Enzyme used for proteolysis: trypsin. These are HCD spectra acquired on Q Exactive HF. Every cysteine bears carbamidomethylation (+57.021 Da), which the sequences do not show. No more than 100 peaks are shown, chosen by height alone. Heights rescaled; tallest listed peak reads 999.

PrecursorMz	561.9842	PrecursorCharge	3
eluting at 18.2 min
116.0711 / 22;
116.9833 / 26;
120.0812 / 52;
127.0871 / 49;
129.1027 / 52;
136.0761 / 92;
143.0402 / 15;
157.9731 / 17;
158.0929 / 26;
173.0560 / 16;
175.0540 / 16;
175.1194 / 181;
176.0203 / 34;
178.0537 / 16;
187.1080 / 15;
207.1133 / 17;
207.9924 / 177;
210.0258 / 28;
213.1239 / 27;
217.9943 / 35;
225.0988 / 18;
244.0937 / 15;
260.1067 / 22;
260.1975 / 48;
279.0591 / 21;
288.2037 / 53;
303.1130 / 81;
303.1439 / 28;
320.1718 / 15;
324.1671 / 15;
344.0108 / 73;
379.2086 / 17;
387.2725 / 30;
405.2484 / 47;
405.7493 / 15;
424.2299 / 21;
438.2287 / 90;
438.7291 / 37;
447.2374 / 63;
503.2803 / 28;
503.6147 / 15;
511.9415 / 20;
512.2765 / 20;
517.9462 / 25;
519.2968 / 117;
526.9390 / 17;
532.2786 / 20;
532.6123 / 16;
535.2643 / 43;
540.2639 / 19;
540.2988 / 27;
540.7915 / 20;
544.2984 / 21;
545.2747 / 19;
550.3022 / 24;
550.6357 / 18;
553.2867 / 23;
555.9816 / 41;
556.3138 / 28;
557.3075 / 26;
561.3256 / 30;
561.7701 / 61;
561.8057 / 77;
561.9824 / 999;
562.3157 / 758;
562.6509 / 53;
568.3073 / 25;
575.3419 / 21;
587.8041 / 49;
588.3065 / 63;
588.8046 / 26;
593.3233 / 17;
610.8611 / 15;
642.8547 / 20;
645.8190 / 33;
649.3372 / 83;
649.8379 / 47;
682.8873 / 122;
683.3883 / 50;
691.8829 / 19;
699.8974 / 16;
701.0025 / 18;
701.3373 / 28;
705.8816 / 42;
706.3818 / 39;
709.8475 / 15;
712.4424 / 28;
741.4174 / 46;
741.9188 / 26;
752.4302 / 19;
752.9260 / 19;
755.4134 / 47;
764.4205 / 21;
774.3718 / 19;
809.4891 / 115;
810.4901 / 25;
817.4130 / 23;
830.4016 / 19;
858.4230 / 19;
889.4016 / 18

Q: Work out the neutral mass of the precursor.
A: Applying (m/z − 1.00728) × 3 yields 1682.931 Da.

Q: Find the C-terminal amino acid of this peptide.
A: It is arginine (R).

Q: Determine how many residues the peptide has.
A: A total of 15 residues.

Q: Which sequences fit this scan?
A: YRGSAPSRPPVELVR
Est. probability: 0.99

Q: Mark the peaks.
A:
- immonium Y, 136.0761
- y1-NH3, 158.0929
- y1, 175.1194
- b2-NH3, 303.1439
- b2, 320.1718
- y3, 387.2725
- y7^2+, 405.2484
- y7^2+ isotope, 405.7493
- b8^2+, 438.2287
- b8^2+ isotope, 438.7291
- b5, 535.2643
- p-H2O^3+, 555.9816
- p-H2O^3+ isotope, 556.3138
- p^3+, 561.9824
- p^3+ isotope, 562.3157
- p^3+ 2nd isotope, 562.6509
- y10^2+, 575.3419
- y11^2+, 610.8611
- b12^2+, 649.3372
- b12^2+ isotope, 649.8379
- y13^2+, 682.8873
- y13^2+ isotope, 683.3883
- b7-H2O, 701.3373
- b13^2+, 705.8816
- b13^2+ isotope, 706.3818
- y6, 712.4424
- y14-NH3^2+, 752.4302
- y14-NH3^2+ isotope, 752.9260
- b14^2+, 755.4134
- y7, 809.4891
- y7 isotope, 810.4901
- b8-NH3, 858.4230

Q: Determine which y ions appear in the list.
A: y1, y3, y6, y7, y10, y11 and y13.

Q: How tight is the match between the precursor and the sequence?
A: That is an error of +5.4 ppm, since the calculated m/z is 561.9812.

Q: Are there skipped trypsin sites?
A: Missed cleavage count: 1; located after R2.